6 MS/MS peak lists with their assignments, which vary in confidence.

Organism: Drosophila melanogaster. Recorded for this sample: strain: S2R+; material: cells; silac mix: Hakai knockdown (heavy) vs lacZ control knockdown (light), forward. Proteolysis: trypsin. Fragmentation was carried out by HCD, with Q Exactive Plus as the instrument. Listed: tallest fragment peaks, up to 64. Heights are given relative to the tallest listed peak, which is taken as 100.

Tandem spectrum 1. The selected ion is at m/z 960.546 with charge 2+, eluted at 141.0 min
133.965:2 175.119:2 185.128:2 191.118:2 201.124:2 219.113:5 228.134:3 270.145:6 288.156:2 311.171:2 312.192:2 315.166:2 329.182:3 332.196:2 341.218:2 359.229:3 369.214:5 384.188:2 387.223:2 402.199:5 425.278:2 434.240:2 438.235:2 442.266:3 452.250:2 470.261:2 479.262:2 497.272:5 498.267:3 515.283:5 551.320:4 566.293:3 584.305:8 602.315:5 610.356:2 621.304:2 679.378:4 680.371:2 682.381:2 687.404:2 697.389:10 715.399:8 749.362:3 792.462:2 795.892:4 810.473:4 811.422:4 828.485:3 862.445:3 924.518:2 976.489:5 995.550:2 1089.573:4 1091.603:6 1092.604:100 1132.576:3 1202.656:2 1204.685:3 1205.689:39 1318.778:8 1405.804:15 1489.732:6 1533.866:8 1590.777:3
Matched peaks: 185.13 (y1), 201.12 (b2), 228.13 (internal VQ), 270.15 (b3-H2O), 288.16 (b3), 311.17 (internal QSI-H2O), 315.17 (internal SVQ), 329.18 (internal QSI), 359.23 (a4), 369.21 (b4-H2O), 387.22 (b4), 402.20 (internal SSVQ), 442.27 (internal QSII), 497.27 (b5-H2O), 498.27 (y4), 515.28 (b5), 584.31 (b6-H2O), 602.32 (b6), 682.38 (y6), 687.40 (a7), 697.39 (b7-H2O), 715.40 (b7), 810.47 (b8-H2O), 828.49 (b8), 924.52 (y8), 995.55 (y9), 1092.60 (y10), 1205.69 (y11), 1318.78 (y12), 1405.80 (y13), 1533.87 (y14)
ID: ISSVQSIIPALELANAQR[Label:13C(6)15N(4)]
ID confidence: 99%

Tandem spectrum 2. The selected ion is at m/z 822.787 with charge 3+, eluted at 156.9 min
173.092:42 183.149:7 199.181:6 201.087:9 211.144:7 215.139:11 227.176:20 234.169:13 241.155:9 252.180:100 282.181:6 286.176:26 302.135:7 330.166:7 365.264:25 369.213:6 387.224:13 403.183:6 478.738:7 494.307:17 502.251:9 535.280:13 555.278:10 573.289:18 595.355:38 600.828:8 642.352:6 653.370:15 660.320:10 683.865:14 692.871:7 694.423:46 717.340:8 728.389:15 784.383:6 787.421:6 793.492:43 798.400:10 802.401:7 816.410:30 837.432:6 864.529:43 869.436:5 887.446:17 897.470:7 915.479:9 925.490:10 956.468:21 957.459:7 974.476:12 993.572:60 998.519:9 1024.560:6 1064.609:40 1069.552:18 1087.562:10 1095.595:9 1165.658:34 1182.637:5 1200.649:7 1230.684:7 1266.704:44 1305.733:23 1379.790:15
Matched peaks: 173.09 (b2), 183.15 (internal IP-CO), 199.18 (internal LL-CO), 201.09 (internal AE), 211.14 (internal IP), 215.14 (internal IT), 227.18 (internal LL), 234.17 (y2-H2O), 252.18 (y2), 286.18 (b3), 302.14 (internal TAE), 330.17 (internal ITD), 365.26 (y3), 369.21 (b4-H2O), 387.22 (b4), 403.18 (internal TTAE), 494.31 (y4), 502.25 (b5), 555.28 (b6-H2O), 573.29 (b6), 595.36 (y5), 660.32 (b7), 694.42 (y6), 717.34 (b8), 793.49 (y7), 798.40 (b9-H2O), 816.41 (b9), 864.53 (y8), 869.44 (b10-H2O), 887.45 (b10), 956.47 (b11-H2O), 974.48 (b11), 993.57 (y9), 1064.61 (y10), 1069.55 (b12-H2O), 1087.56 (b12), 1165.66 (y11), 1182.64 (b13-H2O), 1200.65 (b13), 1266.70 (y12), 1379.79 (y13)
ID: TAITDASGVASLLTTAEAVVTEIPK[Label:13C(6)15N(2)]
ID confidence: 99%

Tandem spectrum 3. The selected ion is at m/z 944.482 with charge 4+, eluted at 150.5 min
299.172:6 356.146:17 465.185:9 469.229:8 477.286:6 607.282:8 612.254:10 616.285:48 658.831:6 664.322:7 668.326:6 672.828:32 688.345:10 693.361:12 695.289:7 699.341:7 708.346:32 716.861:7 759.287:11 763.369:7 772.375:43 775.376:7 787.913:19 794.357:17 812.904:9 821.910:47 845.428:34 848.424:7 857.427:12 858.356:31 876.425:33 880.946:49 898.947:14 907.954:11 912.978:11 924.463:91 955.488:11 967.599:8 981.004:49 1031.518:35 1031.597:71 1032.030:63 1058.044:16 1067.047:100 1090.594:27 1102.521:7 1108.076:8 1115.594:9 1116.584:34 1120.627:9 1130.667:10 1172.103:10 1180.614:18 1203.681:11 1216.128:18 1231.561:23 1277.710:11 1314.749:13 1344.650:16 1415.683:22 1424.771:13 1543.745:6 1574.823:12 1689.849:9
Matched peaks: 299.17 (internal AQV), 356.15 (internal PEE), 469.23 (internal PEEI), 477.29 (y4), 607.28 (b11-H2O++), 616.29 (b11++), 668.33 (internal PEEIAQ), 672.83 (b12++), 688.35 (b6), 693.36 (y6), 699.34 (b13-H2O++), 708.35 (b13++), 763.37 (b14-H2O++), 772.38 (b14++), 775.38 (b7), 787.91 (y15++), 812.90 (b15-H2O++), 821.91 (b15++), 845.43 (y16++), 848.42 (b16-H2O++), 857.43 (b16++), 876.43 (b8), 880.95 (y17++), 898.95 (b17-H2O++), 907.95 (b17++), 924.46 (y18++), 955.49 (b18-H2O++), 981.00 (y19++), 1058.04 (y21-H2O++), 1067.05 (y21++), 1090.59 (y10), 1102.52 (b10), 1108.08 (y22-NH3++), 1116.58 (y22++), 1172.10 (y23-NH3++), 1180.61 (y23++), 1203.68 (y11), 1216.13 (y24++), 1231.56 (b11), 1344.65 (b12), 1415.68 (b13), 1543.75 (b14), 1574.82 (y15), 1689.85 (y16)
ID: TM[Oxidation]SRPVSTPEEIAQVATISAN[Deamidated]GDQAIGNLISEAMKK
ID confidence: 98%

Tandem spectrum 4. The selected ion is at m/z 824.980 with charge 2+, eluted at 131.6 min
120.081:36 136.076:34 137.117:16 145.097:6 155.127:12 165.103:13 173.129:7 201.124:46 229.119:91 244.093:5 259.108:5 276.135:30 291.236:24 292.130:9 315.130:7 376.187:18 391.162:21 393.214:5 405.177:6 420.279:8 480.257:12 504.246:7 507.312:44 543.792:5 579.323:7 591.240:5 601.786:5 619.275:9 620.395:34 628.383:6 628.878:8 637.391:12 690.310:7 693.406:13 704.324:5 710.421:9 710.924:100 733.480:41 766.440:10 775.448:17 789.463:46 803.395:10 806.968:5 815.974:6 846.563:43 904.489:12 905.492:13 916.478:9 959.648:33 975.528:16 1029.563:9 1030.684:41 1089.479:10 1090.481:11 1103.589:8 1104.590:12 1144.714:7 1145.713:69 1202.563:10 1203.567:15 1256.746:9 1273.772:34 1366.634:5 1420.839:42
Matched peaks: 120.08 (immonium F), 137.12 (y1-H2O), 155.13 (y1), 201.12 (a2), 229.12 (b2), 244.09 (internal QD), 276.14 (internal FQ), 291.24 (y2), 315.13 (internal QDA), 376.19 (b3), 391.16 (internal FQD), 405.18 (internal EFQ), 420.28 (y3), 504.25 (b4), 507.31 (y4), 619.28 (b5), 620.40 (y5), 628.38 (y11-H2O++), 628.88 (y11-NH3++), 637.39 (y11++), 690.31 (b6), 710.92 (y12++), 733.48 (y6), 766.44 (y13-H2O++), 775.45 (y13++), 803.40 (b7), 815.97 (p-H2O++), 846.56 (y7), 916.48 (b8), 959.65 (y8), 1029.56 (b9), 1030.68 (y9), 1145.71 (y10), 1256.75 (y11-NH3), 1273.77 (y11), 1420.84 (y12)
ID: VEFQDALLLLSEK[Label:13C(6)15N(2)]K[Label:13C(6)15N(2)]
ID confidence: 99%

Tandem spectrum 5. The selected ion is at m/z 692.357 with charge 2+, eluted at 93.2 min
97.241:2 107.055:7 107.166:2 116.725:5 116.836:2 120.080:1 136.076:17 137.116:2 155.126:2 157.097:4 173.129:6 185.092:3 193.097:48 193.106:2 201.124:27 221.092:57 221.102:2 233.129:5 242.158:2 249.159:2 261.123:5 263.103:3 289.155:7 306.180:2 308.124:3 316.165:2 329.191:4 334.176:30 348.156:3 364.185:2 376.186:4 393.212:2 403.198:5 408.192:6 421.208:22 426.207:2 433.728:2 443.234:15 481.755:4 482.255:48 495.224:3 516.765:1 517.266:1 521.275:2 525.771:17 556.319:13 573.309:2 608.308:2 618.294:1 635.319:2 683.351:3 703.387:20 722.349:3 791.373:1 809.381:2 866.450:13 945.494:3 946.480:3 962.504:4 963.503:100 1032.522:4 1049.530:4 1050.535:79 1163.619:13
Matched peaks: 120.08 (immonium F), 136.08 (immonium Y), 137.12 (y1-H2O), 155.13 (y1), 157.10 (internal SP-CO), 173.13 (internal IS-CO), 185.09 (internal SP), 193.10 (a2), 201.12 (internal IS), 221.09 (b2), 233.13 (internal PY-CO), 242.16 (y2), 261.12 (internal PY), 306.18 (a3), 316.17 (b3-H2O), 329.19 (y3), 334.18 (b3), 348.16 (internal SPY), 364.19 (internal YIS), 393.21 (a4), 403.20 (b4-H2O), 408.19 (internal PYF), 421.21 (b4), 426.21 (y4-NH3), 433.73 (y7++), 443.23 (y4), 482.26 (y8++), 495.22 (internal SPYF), 516.77 (y9-H2O++), 517.27 (y9-H2O++ iso1), 521.28 (internal PYFI), 525.77 (y9++), 556.32 (y5), 573.31 (y10-H2O++), 635.32 (internal PYFIN), 683.35 (p-H2O++), 703.39 (y6), 722.35 (internal PYFINS), 866.45 (y7), 945.49 (y8-H2O), 946.48 (y8-NH3), 963.50 (y8), 1032.52 (y9-H2O), 1050.54 (y9), 1163.62 (y10)
ID: GYISPYFINSSK[Label:13C(6)15N(2)]
ID confidence: 99%

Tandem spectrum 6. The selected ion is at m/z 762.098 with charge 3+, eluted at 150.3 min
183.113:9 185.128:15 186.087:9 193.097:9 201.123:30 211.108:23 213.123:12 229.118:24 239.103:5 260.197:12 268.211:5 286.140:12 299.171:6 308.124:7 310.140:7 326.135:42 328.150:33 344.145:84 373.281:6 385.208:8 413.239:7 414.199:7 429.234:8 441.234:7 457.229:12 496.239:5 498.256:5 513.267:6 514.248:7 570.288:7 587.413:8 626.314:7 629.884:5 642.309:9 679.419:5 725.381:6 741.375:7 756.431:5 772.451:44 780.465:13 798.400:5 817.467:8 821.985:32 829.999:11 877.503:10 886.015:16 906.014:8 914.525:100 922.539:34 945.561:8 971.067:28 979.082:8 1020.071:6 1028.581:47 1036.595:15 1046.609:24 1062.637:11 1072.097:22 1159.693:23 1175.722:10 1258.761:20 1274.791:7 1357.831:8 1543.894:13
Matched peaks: 186.09 (internal GQ), 201.12 (a2), 211.11 (b2-H2O), 229.12 (b2), 260.20 (y2), 286.14 (internal DLG), 299.17 (internal LGQ), 326.14 (b3-H2O), 344.15 (b3), 373.28 (y3), 385.21 (internal VGEV), 414.20 (internal DLGQ), 429.23 (a4), 457.23 (b4), 496.24 (b5-H2O), 514.25 (b5), 587.41 (y5), 629.88 (y11++), 642.31 (b6), 679.42 (y12++), 741.38 (b7), 772.45 (y14++), 798.40 (b8), 817.47 (y7), 821.99 (y15++), 877.50 (y16-NH3++), 886.02 (y16++), 906.01 (y17-NH3++), 914.53 (y17++), 945.56 (y8), 971.07 (y18++), 1020.07 (y19-NH3++), 1028.58 (y19++), 1046.61 (y9), 1072.10 (y20++), 1159.69 (y10), 1258.76 (y11), 1357.83 (y12), 1543.89 (y14)
ID: [Acetyl]-VSDLGQVGEVVITKDDTLLLK
ID confidence: 80%